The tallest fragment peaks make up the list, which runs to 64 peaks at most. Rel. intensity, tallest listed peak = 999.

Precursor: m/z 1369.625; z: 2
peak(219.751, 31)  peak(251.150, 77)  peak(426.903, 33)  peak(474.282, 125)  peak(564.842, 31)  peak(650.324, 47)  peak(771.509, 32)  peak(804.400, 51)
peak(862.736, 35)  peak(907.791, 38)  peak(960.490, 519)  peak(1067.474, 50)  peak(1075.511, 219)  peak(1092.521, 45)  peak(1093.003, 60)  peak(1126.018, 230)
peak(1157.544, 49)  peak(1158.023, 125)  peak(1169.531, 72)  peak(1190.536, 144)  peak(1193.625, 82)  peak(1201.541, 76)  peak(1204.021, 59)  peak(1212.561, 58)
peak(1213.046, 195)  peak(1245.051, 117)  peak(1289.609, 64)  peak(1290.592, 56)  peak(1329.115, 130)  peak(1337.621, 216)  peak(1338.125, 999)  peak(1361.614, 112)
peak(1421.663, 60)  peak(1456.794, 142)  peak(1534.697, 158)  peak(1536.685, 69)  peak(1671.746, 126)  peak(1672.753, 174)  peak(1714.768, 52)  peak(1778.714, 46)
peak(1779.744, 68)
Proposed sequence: LHSSPQM(+15.99)AAQHNMVDDGSGGVEIWR (confidence 90%)
PTMs: oxidation on M7; Elemental formula: C114H176N36O39S2; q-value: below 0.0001; Protein match: Scinderin (Scin, Q60604); Species: Mus musculus; Neutral mass: 2737.235 Da; Order taken from the database: L1-H2, S3-Q6, M7-Q10, N12-M13, G17-E22, I23-R25
Peak annotations:
b2	251.150
y3	474.282
b6	650.324
b8-CH4SO	804.400
y9	960.490
y10	1075.511
y11	1190.536
y12	1289.609
p-CH4SO(2+)	1337.621
y14	1534.697
y15	1671.746
y15 iso1	1672.753

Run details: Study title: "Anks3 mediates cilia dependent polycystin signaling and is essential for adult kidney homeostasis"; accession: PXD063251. Organism of origin: Mus musculus. Anti-Anks3 immunoprecipitation with Protein G magnetic beads; SDS-PAGE, 75 kDa band excised, in-gel reduction, alkylation and trypsin digestion; nanoACQUITY C18 nanoLC, Orbitrap HCD MS/MS, label-free quantitation, triplicate injections. The sample: strain: Pkd1 flox/flox; Pax8rtTA; TetOCre; material: primary kidney cell culture; extract: anti-Anks3 immunoprecipitate, 75 kDa gel band. Digestion protease: trypsin. Acquisition was done on Q Exactive Plus.